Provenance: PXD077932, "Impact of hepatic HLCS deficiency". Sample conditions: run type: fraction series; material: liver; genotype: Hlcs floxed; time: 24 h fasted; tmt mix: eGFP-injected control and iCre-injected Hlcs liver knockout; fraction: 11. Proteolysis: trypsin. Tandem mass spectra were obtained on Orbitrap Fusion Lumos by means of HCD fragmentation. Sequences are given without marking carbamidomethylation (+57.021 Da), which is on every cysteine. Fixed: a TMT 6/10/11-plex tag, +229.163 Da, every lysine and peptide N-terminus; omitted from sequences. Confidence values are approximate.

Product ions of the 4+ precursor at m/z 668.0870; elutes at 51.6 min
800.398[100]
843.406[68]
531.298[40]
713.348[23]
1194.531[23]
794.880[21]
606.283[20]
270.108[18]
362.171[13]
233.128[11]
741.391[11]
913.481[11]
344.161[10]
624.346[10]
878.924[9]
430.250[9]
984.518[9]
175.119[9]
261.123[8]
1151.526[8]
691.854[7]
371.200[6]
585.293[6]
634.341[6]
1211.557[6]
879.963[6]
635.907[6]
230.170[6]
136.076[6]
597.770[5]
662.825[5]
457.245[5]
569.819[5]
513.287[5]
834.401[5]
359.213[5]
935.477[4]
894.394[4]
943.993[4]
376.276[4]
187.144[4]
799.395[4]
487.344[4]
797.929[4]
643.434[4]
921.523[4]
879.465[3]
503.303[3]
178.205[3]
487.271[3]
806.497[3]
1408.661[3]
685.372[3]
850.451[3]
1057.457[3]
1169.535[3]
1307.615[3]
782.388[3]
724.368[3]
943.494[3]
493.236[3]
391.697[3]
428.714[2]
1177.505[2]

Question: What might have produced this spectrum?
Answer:
  EATPGDIAPYTIPEEDRHCIR, 0.99

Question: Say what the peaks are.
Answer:
- 175.119: y1
- 585.293: y4
- 741.391: y5
- 371.200: y5++
- 428.714: y6++
- 493.236: y7++
- 1211.557: y9
- 606.283: y9++
- 662.825: y10++
- 713.348: y11++
- 794.880: y12++
- 843.406: y13++
- 878.924: y14++
- 359.213: b1
- 430.250: b2
- 531.298: b3
- 685.372: b5
- 800.398: b6
- 913.481: b7
- 984.518: b8
- 724.368: y5-NH3
- 1194.531: y9-NH3
- 597.770: y9-NH3++
- 1307.615: y10-NH3
- 1408.661: y11-NH3
- 834.401: y13-H2O++
- 513.287: b3-H2O
- 782.388: b6-H2O
- 503.303: a3
- 233.128: PY-CO internal
- 261.123: PY internal
- 270.108: PGD internal
- 344.161: PYT-H2O internal
- 362.171: PYT internal
- 136.076: Imm-Y
- 230.170: cleaved tag